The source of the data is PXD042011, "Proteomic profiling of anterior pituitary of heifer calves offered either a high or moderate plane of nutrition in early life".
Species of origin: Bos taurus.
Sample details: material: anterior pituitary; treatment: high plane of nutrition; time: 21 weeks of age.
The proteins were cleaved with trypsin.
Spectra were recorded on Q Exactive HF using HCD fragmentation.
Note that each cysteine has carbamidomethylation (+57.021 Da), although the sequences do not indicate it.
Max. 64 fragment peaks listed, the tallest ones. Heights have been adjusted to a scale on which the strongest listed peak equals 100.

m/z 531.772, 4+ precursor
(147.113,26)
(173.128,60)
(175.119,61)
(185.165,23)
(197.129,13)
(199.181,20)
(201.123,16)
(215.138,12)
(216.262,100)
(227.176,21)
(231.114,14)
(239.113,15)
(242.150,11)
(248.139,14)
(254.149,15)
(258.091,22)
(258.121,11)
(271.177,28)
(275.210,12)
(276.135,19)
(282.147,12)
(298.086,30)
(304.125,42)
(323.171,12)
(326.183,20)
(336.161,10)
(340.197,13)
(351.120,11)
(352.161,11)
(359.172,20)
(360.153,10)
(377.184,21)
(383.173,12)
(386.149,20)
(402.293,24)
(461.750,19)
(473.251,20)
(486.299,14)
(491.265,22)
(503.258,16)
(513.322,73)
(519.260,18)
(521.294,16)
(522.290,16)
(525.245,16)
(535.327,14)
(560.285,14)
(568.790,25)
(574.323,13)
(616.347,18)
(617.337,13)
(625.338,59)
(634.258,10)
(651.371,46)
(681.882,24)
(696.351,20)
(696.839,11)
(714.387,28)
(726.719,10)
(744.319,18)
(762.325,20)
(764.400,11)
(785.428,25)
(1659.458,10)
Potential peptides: {"QFTPCQLLVDHANNPNKK": 0.99}
Molecular formula: C92H146N28O28S | Bond coverage: 13 of 17 | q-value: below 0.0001 | Residues whose order the peaks leave open: Q1-F2, P4-C5, P15-N16
Fragment assignments: 625.338 is y_11^2, 714.387 is y_6, 147.113 is y_1, 785.428 is y_7, 568.790 is y_10^2, 681.882 is y_12^2, 377.184 is b_3, 359.172 is b_3-H2O, 386.149 is internal PCQ, 762.325 is b_6, 276.135 is b_2, 461.750 is y_8^2, 519.260 is y_9^2, 744.319 is b_6-H2O, 560.285 is y_10-NH3^2, 248.139 is a_2, 486.299 is y_4, 340.197 is internal PNK, 275.210 is y_2, 352.161 is internal VDH, 696.839 is b_12-H2O^2, 258.121 is b_2-H2O, 360.153 is b_3-NH3, 634.258 is b_5